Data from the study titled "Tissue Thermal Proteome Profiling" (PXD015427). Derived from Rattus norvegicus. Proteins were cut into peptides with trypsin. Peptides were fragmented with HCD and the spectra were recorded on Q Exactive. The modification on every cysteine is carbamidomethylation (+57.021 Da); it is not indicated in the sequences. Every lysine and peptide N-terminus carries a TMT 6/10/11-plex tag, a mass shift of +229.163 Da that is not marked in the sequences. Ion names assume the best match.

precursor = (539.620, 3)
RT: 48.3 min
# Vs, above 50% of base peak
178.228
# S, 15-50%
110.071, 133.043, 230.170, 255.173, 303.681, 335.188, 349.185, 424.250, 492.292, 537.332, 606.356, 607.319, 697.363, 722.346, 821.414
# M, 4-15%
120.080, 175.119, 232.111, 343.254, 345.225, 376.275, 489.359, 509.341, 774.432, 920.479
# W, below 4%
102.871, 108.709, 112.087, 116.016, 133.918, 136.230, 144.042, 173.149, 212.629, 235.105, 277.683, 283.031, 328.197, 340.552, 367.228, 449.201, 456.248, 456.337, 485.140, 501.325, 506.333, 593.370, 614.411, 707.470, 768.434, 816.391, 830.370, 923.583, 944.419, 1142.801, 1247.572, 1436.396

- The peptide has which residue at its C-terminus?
  The residue is arginine (R).

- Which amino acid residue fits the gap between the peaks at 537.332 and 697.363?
  Subtraction gives 160.031, which matches the residue mass of cysteine (C) with carbamidomethylation (160.031).

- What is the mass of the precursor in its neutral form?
  A neutral mass of 1615.838 Da follows from (m/z − 1.00728) × 3.

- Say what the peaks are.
  y1 175.119, y3 345.225, y4 492.292, y5 607.319, y6 722.346, y7 821.414, y8 920.479, b1 367.228, b2 424.250, b2 2+ 212.629, b3 537.332, b4 697.363, b4 2+ 349.185, y3-NH3 328.197, a3 509.341, immonium H 110.071, immonium R-NH3 112.087, immonium F 120.080, immonium C(cam) 133.043, whole tag 230.170

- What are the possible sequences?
  HGICVVDDFLGR
Est. probability: 0.99

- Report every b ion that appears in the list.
  b1, b2, b3 and b4.

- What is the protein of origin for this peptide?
  Egl nine homolog 1 (Egln1, P59722), residues 120 to 131.